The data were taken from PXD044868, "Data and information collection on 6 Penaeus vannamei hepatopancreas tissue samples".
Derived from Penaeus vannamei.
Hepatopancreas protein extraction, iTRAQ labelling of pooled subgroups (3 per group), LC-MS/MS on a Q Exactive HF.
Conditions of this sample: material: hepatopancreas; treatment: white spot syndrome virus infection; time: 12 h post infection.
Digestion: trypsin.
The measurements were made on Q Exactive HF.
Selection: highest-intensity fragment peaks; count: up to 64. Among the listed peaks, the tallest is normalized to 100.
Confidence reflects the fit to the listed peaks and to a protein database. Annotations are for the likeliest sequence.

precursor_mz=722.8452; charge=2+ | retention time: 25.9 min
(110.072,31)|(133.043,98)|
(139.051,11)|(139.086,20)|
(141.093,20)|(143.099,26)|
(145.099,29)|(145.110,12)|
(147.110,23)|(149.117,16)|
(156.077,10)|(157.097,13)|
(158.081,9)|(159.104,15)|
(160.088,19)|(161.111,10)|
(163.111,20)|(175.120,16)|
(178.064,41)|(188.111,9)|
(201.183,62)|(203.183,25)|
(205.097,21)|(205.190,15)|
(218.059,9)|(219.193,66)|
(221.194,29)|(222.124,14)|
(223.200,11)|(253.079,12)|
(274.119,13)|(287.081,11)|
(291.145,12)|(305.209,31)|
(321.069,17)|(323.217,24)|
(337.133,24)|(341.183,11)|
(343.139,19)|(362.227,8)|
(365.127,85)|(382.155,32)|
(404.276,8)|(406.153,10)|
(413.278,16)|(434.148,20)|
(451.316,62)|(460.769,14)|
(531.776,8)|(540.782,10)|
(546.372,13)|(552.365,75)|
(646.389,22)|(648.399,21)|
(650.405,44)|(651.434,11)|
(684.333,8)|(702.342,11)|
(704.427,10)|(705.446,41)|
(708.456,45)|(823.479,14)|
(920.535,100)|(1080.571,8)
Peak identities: 451.316 (y1 +K(itraq8)) | 552.365 (y2 +T) | 651.434 (y3 +V) | 708.456 (y4 +G) | 823.479 (y5 +D) | 920.535 (y6 +P) | 460.769 (y6++) | 1080.571 (y7 +C(cam)) | 540.782 (y7++) | 205.097 (b2 +FG) | 365.127 (b3 +C(cam)) | 531.776 (y7-H2O++) | 337.133 (a3) | 133.043 (immonium C(cam))
Suggested sequence: FGC(cam)C(cam)PDGVTK(itraq8)
Confidence in the match: 0.99
Molecular formula: C54[13C]7H97N16[15N]O19S2
Calculated monoisotopic mass: 1443.6793 Da
Bonds covered: 8 of 9
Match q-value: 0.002